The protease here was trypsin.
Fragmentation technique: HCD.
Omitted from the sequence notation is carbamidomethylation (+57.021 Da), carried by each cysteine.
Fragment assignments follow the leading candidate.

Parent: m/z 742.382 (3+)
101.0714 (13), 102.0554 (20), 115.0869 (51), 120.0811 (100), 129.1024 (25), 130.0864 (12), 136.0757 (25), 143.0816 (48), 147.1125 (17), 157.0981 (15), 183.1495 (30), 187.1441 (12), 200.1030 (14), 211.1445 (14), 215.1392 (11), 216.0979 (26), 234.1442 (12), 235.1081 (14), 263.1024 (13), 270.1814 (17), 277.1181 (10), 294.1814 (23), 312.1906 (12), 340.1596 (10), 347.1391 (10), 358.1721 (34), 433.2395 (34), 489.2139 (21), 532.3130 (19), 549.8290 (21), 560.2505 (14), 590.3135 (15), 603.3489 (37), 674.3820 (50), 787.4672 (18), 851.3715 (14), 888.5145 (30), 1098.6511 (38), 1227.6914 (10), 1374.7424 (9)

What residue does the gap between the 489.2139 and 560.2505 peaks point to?
Measured gap 71.0366 versus residue mass 71.0371: a match to alanine (A).

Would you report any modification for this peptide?
Yep: carbamylation on the N-terminus.

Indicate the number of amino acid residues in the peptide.
The peptide has 21 residues.

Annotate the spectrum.
147.1125 [y1] | 234.1442 [y2] | 433.2395 [y5] | 532.3130 [y6] | 603.3489 [y7] | 674.3820 [y8] | 787.4672 [y9] | 888.5145 [y10] | 1098.6511 [y12] | 549.8290 [y12(2+)] | 1227.6914 [y13] | 143.0816 [b1] | 358.1721 [b3] | 489.2139 [b4] | 560.2505 [b5] | 851.3715 [b7] | 129.1024 [y1-H2O] | 130.0864 [y1-NH3] | 340.1596 [b3-H2O] | 115.0869 [a1] | 157.0981 [int. VG] | 183.1495 [int. PL-CO] | 187.1441 [int. LT-CO] | 200.1030 [int. AQ] | 211.1445 [int. PL] | 215.1392 [int. LT] | 216.0979 [int. SQ] | 277.1181 [int. FE] | 294.1814 [int. PLT-H2O] | 312.1906 [int. PLT] | 347.1391 [int. SQM] | 101.0714 [Q immonium] | 102.0554 [E immonium] | 120.0811 [F immonium] | 136.0757 [Y immonium]

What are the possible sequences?
1) [+43.0058]-VSQMAQYFEPLTLAAVGAASK (confidence 0.99)

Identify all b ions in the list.
b1, b3, b4, b5 and b7.

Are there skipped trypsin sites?
Zero.